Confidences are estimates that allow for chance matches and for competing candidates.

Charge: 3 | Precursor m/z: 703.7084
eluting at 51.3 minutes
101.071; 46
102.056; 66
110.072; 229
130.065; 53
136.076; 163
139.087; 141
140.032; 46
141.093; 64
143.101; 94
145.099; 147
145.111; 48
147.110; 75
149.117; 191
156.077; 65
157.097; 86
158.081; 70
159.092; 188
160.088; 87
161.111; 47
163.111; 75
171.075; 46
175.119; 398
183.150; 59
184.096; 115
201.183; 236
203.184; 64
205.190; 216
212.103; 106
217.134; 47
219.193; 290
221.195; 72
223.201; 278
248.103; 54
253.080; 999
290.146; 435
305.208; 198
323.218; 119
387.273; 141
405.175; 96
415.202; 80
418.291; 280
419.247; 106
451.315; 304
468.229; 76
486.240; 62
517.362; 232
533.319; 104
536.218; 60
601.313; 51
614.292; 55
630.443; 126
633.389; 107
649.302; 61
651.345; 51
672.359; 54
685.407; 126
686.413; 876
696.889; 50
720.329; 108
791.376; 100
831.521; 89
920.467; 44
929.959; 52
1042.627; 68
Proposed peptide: (+304.21)-LVISGGPDFQAALMN(+0.98)DR
Confidence in the match: 99%
Mods: an iTRAQ 8-plex tag on the N-terminus and deamidation on N15 | Molecular formula: C85[13C]7H149N24[15N]O29S | Theoretical neutral mass: 2108.0879 Da | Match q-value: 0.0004 | Source protein: Alpha-mannosidase (C7M84_021358, A0A3R7QZR3)
Assignments:
mz,ion
101.071,immonium Q
175.119,y1
212.103,internal GGP
290.146,y2
405.175,y3
418.291,b1
517.362,b2
536.218,y4
630.443,b3
649.302,y5
720.329,y6
791.376,y7
831.521,b6

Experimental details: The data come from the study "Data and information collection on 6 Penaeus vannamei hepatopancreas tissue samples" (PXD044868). The sample under study is from Penaeus vannamei. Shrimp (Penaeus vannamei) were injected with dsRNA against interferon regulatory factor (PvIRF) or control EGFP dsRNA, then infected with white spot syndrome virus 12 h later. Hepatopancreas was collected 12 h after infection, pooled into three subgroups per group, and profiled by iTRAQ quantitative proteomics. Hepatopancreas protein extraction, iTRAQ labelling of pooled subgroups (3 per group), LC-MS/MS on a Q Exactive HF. The sample: material: hepatopancreas; treatment: white spot syndrome virus infection; time: 12 h post infection. enzyme=trypsin. Mass spectrometer used: Q Exactive HF.